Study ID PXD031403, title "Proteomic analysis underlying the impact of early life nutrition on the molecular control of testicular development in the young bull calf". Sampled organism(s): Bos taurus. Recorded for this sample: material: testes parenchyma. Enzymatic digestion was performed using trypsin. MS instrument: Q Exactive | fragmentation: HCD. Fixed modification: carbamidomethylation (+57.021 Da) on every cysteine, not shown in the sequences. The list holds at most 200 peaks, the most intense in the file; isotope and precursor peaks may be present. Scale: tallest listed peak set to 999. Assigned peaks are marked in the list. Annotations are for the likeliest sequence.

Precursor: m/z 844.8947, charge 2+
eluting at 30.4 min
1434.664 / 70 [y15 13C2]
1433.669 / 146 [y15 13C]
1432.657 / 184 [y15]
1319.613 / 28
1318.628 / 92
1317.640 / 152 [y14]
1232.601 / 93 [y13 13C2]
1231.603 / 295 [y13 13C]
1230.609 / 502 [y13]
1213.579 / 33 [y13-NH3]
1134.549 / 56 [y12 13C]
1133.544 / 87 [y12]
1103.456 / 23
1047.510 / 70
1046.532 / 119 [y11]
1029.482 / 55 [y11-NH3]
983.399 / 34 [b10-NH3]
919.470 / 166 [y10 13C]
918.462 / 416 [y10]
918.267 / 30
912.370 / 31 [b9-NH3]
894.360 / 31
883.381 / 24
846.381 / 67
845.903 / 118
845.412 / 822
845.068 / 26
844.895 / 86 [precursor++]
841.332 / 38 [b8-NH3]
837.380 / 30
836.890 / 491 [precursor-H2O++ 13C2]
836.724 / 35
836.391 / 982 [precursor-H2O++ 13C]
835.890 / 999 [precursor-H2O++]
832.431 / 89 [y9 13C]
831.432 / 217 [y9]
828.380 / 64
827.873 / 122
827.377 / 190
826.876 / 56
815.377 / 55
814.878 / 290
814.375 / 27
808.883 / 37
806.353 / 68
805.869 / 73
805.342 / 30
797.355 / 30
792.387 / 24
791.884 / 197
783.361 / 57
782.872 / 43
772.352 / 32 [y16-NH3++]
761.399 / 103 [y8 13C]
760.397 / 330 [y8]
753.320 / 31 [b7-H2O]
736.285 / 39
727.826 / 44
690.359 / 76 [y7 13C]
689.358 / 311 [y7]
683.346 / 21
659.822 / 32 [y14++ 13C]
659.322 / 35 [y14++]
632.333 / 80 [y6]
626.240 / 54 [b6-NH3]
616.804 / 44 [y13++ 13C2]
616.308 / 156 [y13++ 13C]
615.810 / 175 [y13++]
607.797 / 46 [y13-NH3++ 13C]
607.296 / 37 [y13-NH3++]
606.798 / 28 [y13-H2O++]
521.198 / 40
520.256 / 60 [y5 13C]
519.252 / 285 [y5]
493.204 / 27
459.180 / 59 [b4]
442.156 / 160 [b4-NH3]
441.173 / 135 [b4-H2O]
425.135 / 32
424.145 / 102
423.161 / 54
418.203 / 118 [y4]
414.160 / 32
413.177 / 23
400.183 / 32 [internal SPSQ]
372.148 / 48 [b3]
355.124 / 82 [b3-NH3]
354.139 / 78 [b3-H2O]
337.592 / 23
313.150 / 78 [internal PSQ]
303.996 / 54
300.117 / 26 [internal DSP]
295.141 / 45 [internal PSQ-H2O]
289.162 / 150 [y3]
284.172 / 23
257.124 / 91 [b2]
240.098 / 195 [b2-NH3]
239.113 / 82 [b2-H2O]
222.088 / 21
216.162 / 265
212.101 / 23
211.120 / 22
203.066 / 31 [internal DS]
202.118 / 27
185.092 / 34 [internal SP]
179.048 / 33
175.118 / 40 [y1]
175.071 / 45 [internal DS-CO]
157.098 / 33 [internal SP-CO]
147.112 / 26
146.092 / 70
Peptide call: QQDSPSQSAAGLTEGGR
Posterior probability: 99%
Modifications: none | Calculated mass: 1687.7762 Da | Matched intensity: 70% | Backbone bonds with an ion: 14 of 16 | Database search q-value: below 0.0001 | Measured neutral mass: 1687.775 Da | Residues the ladder does not order: none